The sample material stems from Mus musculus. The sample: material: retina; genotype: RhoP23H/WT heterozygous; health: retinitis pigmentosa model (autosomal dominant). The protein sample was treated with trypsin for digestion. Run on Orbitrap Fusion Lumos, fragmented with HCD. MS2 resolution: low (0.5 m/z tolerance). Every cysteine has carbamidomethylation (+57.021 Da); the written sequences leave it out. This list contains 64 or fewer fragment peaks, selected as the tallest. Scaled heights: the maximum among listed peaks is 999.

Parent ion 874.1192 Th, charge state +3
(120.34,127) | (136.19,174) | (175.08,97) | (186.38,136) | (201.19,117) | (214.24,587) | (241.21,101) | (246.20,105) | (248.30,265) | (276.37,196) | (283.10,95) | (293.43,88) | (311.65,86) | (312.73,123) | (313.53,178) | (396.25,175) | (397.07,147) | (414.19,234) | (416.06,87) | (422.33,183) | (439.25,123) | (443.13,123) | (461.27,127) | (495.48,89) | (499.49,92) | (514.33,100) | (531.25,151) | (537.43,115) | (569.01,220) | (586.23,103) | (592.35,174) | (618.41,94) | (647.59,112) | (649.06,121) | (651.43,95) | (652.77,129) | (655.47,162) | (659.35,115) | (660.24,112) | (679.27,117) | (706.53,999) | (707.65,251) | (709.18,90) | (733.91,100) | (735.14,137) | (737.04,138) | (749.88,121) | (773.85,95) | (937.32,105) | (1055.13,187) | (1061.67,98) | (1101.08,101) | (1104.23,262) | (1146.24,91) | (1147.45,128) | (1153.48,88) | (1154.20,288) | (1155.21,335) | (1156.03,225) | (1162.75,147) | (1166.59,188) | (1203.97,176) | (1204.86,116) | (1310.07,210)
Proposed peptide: VNVTVDYIRPASPATETVPAFSER as its M+1 isotope, probability 0.30 / something unlisted, probability 0.70
Labelled peaks: 120.34 Imm-F, 136.19 Imm-Y, 175.08 y1, 214.24 b2, 396.25 b4-H2O or b7²⁺, 414.19 b4, 495.48 b5-H2O, 531.25 b9²⁺, 569.01 y10²⁺, 592.35 y5-NH3, 706.53 y6, 707.65 y6+i, 1154.20 y21²⁺, 1203.97 y22²⁺